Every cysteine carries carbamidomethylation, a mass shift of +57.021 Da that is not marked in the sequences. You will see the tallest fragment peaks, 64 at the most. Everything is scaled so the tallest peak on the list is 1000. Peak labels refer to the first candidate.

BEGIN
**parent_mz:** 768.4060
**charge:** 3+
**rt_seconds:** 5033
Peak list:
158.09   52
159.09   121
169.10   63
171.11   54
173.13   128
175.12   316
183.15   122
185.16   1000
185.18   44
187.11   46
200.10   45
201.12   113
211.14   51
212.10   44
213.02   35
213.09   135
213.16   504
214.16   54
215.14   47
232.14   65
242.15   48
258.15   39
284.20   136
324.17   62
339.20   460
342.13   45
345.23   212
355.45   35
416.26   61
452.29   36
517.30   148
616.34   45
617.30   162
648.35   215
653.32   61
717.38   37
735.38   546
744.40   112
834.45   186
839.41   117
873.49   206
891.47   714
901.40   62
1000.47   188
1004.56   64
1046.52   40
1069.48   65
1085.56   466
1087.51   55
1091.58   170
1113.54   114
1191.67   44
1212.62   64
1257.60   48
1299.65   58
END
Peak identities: y1-NH3 = 158.09; int. VS-H2O = 169.10; int. VA = 171.11; int. SL-CO = 173.13; y1 = 175.12; a2 = 185.16; int. VS = 187.11; int. SL = 201.12; b2 = 213.16; y2 = 232.14; int. ALG = 242.15; int. VAS = 258.15; b3 = 284.20; y3 = 345.23; y4 = 416.26; y5 = 517.30; y6 = 648.35; y7-H2O = 717.38; y7 = 735.38; y8 = 834.45; y9 = 891.47; b9 = 1000.47; y10 = 1004.56; a10 = 1085.56; y11 = 1091.58; b10 = 1113.54; b11 = 1212.62; b12 = 1299.65
Peptide matches:
1) LVASDNDREIVSLGVSMTALGR [0.99]
Modified residues: none
Mass error: +0.5 ppm
Bonds covered: 15 of 21
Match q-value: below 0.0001
Stretches of unproven order: L1-V2, S4-E9

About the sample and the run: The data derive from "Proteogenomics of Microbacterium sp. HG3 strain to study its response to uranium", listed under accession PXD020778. Sample species: Microbacterium sp. Sample details: strain: HG3. Cleavage enzyme: trypsin. Instrument of acquisition: Q Exactive HF.